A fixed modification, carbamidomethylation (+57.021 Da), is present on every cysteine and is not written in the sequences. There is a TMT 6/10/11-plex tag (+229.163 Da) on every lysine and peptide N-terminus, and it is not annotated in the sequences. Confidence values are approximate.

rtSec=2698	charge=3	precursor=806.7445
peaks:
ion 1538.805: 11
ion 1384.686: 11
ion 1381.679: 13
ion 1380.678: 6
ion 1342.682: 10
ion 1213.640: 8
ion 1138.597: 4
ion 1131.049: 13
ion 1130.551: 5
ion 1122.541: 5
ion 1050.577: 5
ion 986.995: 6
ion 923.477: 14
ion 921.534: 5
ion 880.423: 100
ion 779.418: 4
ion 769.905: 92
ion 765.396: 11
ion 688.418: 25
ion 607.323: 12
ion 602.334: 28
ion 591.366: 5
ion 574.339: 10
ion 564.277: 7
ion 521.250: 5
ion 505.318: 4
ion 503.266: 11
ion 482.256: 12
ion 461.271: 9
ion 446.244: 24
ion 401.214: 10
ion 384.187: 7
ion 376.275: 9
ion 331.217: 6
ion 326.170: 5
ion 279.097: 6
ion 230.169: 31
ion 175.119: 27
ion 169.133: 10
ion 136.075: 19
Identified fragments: 175.119 y1 +R, 401.214 y3 +PE, 564.277 y4 +Y, 921.534 y5 +K, 461.271 y5(2+), 1050.577 y6 +E, 1213.640 y7 +Y, 607.323 y7(2+), 1342.682 y8 +E, 1538.805 y10 +PV, 769.905 y10(2+), 986.995 y14(2+), 331.217 b1 +T, 446.244 b2 +D, 503.266 b3 +G, 602.334 b4 +V, 765.396 b5 +Y, 880.423 b6 +D, 384.187 y3-NH3, 574.339 a4, 279.097 internal-YD, 326.170 internal-PVE, 779.418 internal-EYEK, 136.075 imm Y, 230.169 whole tag
Likeliest peptide: TDGVYDPVEYEKYPER (prob. 99%)
Elemental formula: C104[13C]8H166N22[15N]2O35
Bonds covered: 13 of 15
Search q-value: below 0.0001
Species: Mus musculus
Observed mass: 2417.212 Da
Stretches of unproven order: P7-V8, P14-E15

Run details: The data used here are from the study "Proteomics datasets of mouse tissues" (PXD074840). The sample analysed here came from Mus musculus. The sample: strain: C57BL/6N; sex: male and female mixed in TMT set. Protein cleavage by trypsin. Peptides were fragmented with HCD and the spectra were recorded on Orbitrap Exploris 240.